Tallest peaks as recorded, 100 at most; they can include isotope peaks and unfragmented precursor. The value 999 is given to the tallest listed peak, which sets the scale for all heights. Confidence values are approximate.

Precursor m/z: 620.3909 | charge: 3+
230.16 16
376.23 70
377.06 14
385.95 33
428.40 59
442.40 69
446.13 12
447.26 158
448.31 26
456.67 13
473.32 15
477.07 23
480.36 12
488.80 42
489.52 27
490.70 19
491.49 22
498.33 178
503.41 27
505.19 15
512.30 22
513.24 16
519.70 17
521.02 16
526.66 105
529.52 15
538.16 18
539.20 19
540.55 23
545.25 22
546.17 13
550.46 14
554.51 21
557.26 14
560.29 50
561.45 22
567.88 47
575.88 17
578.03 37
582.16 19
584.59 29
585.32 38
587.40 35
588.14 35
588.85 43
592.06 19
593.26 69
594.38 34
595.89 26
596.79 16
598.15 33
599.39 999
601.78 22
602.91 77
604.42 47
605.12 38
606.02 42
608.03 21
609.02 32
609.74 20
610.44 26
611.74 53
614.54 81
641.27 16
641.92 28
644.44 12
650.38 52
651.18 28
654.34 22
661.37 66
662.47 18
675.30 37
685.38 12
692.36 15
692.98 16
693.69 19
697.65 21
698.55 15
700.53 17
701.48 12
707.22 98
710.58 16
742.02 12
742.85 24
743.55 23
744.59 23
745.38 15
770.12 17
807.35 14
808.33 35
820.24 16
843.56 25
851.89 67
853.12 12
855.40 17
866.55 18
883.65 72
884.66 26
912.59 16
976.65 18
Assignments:
m/z 376.23: y1
m/z 447.26: y2
m/z 560.29: y3
m/z 661.37: y4
m/z 488.80: y7^2
m/z 545.25: y8^2
m/z 883.65: b5
m/z 526.66: b7^2
m/z 599.39: b8^2
m/z 650.38: b9^2
m/z 707.22: b10^2
m/z 614.54: p-H2O^3
m/z 377.06: y1 iso1
m/z 448.31: y2 iso1
m/z 561.45: y3 iso1
m/z 662.47: y4 iso1
m/z 884.66: b5 iso1
Top candidate: (+229.16)-RTLK(+42.01)IPAM(+15.99)TIAK(+229.16) - 99%
Mods: a TMT 6/10/11-plex tag on the N-terminus, acetylation on K4, oxidation on M8 and a TMT 6/10/11-plex tag on K12; Error: +1.6 ppm; Explained intensity: 46%; Cleavages seen: 7 of 11; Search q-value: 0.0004; Taxon: Homo sapiens

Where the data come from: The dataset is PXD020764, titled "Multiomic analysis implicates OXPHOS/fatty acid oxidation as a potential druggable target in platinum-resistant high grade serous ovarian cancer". Sample source (organism): Homo sapiens. Sample conditions: material: cells; health: high grade serous ovarian cancer; extract: acetyl-lysine peptide enrichment (acetylome); multiplexed conditions: cell line pairs (platinum-sensitive and resistant), carboplatin 8 h, 24 h or vehicle, plus bridge channel. Proteins were subjected to digestion with trypsin. The fragmentation method was CID, and the measurements were made on Orbitrap Fusion. MS2 resolution: low (0.5 m/z tolerance).